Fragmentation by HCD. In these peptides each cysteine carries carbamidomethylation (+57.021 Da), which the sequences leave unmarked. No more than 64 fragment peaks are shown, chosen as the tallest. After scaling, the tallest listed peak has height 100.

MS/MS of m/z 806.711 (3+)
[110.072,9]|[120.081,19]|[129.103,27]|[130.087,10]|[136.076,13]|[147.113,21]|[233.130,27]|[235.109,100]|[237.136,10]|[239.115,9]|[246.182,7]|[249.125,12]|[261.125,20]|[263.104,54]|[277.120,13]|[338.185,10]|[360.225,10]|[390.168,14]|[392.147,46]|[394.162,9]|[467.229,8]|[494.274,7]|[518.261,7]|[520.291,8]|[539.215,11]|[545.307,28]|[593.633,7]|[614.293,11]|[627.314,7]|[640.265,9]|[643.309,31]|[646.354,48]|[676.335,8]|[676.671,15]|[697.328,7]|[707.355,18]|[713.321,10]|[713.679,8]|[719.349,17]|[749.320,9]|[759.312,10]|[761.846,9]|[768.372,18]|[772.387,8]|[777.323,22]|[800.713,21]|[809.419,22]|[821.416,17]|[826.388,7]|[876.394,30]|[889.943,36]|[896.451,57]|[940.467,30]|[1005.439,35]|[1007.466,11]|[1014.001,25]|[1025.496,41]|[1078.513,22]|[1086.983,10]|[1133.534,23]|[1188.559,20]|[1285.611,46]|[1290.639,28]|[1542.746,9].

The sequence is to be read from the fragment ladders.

With m/z 806.711 and charge 3+, the precursor has a neutral mass of 2417.111 Da.

Start at 19.018 (water plus a proton) and follow the y series from the C-terminus:
y1 147.113: +128.095 = K
y2 246.182: +99.069 = V
y3 360.225: +114.043 = N
y5 545.307: +185.082 = a gap that may be A + N, or G + Q (this step gives no order)
y6 646.354: +101.047 = T
y7 809.419: +163.065 = Y
y8 896.451: +87.032 = S
y9 1025.496: +129.045 = E
y10 1188.559: +163.063 = Y
y11 1285.611: +97.052 = P
y13 1542.746: +257.135 = a gap that may be A + W, or E + K, or R + T (this step gives no order)
The last y ion falls 875.37 short of MH+, which corresponds to residues left unassigned

b ladder from the N-terminus, baseline proton = 1.007:
b2 263.104: +262.097 = a gap that may be D + F, or M + M (this step gives no order)
b3 392.147: +129.043 = E
b4 539.215: +147.068 = F
b5 640.265: +101.050 = T
b6 777.323: +137.058 = H
b7 876.394: +99.071 = V
b8 1005.439: +129.045 = E
b9 1133.534: +128.095 = K

These steps get as far as {262.097}EFTHVEKPYESYT{185.082}NVK, leaving the gaps open.

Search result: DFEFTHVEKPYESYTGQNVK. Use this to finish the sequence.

The gap of 262.097 is DF, calculated 262.095.
The gap of 185.082 is GQ, calculated 185.080.
Calculated mass 2417.118 Da; observed 2417.111 Da.

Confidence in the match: 99%
Labelled peaks: imm(H) = 110.072 | imm(F) = 120.081 | y1-H2O = 129.103 | y1-NH3 = 130.087 | imm(Y) = 136.076 | y1 = 147.113 | PY-CO internal = 233.130 | a2 = 235.109 | HV internal = 237.136 | TH internal = 239.115 | y2 = 246.182 | FT internal = 249.125 | PY internal = 261.125 | b2 = 263.104 | FE internal = 277.120 | THV internal = 338.185 | y3 = 360.225 | PYE internal = 390.168 | b3 = 392.147 | THVE internal = 467.229 | HVEK internal = 494.274 | EKPY internal = 518.261 | b4 = 539.215 | y5 = 545.307 | b5 = 640.265 | y11++ = 643.309 | y6 = 646.354 | y17+++ = 676.335 | y17+++ isotope = 676.671 | b11++ = 697.328 | y12++ = 707.355 | y18+++ = 719.349 | b6-H2O = 759.312 | b12++ = 761.846 | y19+++ = 768.372 | b6 = 777.323 | precursor-H2O+++ = 800.713 | y7 = 809.419 | y14++ = 821.416 | b7 = 876.394 | y15++ = 889.943 | y8 = 896.451 | y16++ = 940.467 | b8 = 1005.439 | y17++ = 1014.001 | y9 = 1025.496 | y18++ = 1078.513 | b18++ = 1086.983 | b9 = 1133.534 | y10 = 1188.559 | y11 = 1285.611 | y13 = 1542.746